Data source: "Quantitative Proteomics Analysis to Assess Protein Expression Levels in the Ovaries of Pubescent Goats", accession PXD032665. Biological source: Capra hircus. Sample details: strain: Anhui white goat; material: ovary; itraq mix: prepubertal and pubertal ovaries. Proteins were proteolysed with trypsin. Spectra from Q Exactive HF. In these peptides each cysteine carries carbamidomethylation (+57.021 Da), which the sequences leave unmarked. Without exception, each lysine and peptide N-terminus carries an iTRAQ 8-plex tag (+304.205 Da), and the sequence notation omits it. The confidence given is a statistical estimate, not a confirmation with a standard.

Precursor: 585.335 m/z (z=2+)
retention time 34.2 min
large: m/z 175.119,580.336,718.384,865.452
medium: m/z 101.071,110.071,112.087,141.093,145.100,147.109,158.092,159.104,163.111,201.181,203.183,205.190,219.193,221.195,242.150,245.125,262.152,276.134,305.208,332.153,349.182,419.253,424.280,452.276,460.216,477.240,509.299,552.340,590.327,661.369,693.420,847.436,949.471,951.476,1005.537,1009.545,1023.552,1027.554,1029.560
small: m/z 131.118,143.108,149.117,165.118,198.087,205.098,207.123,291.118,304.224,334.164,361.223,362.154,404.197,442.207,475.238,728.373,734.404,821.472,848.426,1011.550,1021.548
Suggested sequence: FGALQSSR
Chance of being right: 90%
Alternatives: nothing close
Modified residues: only the fixed ones
Chemical formula: C44[13C]7H84N15[15N]O15
Explained intensity: 37%
Bonds covered: 7 of 7
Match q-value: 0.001
Observed mass: 1168.655 Da
Order not shown by the fragments: none
Marked peaks: {"101.071": "immonium Q", "112.087": "immonium R-NH3", "158.092": "y1-NH3+", "175.119": "y1+", "242.150": "internal GAL", "245.125": "y2-NH3+", "262.152": "y2+", "332.153": "y3-NH3+", "349.182": "y3+", "424.280": "a1+", "452.276": "b1+", "460.216": "y4-NH3+", "477.240": "y4+", "509.299": "b2+", "552.340": "a3+", "580.336": "b3+", "590.327": "y5+", "661.369": "y6+", "693.420": "b4+", "718.384": "y7+", "821.472": "b5+"}